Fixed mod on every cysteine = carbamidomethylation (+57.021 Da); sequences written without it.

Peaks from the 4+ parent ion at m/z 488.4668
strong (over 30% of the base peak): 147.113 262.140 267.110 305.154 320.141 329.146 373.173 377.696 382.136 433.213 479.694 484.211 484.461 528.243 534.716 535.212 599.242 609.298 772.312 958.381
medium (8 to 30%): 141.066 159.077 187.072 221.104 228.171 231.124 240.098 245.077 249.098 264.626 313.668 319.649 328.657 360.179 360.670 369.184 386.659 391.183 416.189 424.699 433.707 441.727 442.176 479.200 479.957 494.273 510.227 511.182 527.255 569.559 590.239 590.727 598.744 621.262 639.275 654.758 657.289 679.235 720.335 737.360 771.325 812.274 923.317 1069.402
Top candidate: VKHEDQQQGEDEHQ(deam)DK
ID confidence: 0.99
Mods: deamidation on Q14
Chemical formula: C78H119N25O34
Cleavages seen: 12 of 15
From protein: Beta-casein (CSN2, P05814)
Protein's organism: Homo sapiens
Stretches of unproven order: V1-K2, H3-E4, G9-E10
Ions assigned:
y1 +K: 147.113
y2 +D: 262.140
y3 +Q(deam): 391.183
y4 +H: 528.243
y4 2+: 264.626
y5 +E: 657.289
y5 2+: 329.146
y6 +D: 772.312
y6 2+: 386.659
y8 +GE: 958.381
y8 2+: 479.694
b2 +VK: 228.171
b4 +HE: 494.273
b5 +D: 609.298
b5 2+: 305.154
b6 +Q: 737.360
b6 2+: 369.184
b7 2+ +Q: 433.213
y3-H2O: 373.173
y4-H2O: 510.227
y5-H2O: 639.275
y5-H2O 2+: 320.141
y7-H2O 2+: 442.176
y9-NH3: 1069.402
y9-H2O 2+: 534.716
y9-NH3 2+: 535.212
y10-H2O 2+: 598.744
y10-NH3 2+: 599.242
b6-NH3: 720.335
b6-H2O 2+: 360.179
b6-NH3 2+: 360.670
b7-NH3 2+: 424.699
p-NH3 4+: 484.211
int GE-CO: 159.077
int GE: 187.072
int ED: 245.077
int HE-H2O: 249.098
int HE: 267.110
int HED: 382.136
int EDEH: 511.182
p-NH3 4+ isotope: 484.461

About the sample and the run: The origin of the sample is Homo sapiens. Sample conditions: material: breast milk. Peptides were produced with trypsin as the protease. The technique used to fragment the peptides was HCD.